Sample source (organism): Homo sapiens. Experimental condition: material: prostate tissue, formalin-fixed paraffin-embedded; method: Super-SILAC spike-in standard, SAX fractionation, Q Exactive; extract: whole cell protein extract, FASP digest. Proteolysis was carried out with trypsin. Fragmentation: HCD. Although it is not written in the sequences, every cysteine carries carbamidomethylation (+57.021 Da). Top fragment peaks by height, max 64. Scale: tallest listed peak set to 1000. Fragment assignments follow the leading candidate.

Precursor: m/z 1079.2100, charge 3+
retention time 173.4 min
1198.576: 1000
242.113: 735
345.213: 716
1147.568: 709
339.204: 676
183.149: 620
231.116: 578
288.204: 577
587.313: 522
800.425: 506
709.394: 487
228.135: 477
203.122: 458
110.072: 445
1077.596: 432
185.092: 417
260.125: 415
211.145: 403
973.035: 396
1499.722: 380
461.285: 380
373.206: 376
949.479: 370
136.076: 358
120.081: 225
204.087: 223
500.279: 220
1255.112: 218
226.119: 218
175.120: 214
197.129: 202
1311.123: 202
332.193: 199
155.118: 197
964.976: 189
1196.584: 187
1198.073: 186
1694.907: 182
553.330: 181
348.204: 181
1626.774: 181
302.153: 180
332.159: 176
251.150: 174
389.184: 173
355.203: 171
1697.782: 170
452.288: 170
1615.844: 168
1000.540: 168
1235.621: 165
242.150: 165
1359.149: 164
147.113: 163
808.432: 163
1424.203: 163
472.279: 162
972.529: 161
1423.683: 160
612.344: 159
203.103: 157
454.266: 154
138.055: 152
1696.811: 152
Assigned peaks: 147.113 y1, 332.193 y3, 1696.811 y14, 1147.568 y20 2+, 1198.073 y21 2+, 231.116 b2, 302.153 b3, 389.184 b4, 203.122 a2, 110.072 imm H, 120.081 imm F, 136.076 imm Y, 1198.576 y21 2+ iso1
ID: VMASPLQITPQTATVAFDNVHFEYIEGQK via the M+1 peak
Est. probability: 75%
Other candidates: VMASPLQITPQTATVAFDN[Deamidated]VHFEYIEGQK (prob. 10%)
Source protein: Iron-sulfur clusters transporter ABCB7, mitochondrial (ABCB7, O75027)
Protein positions: 458-486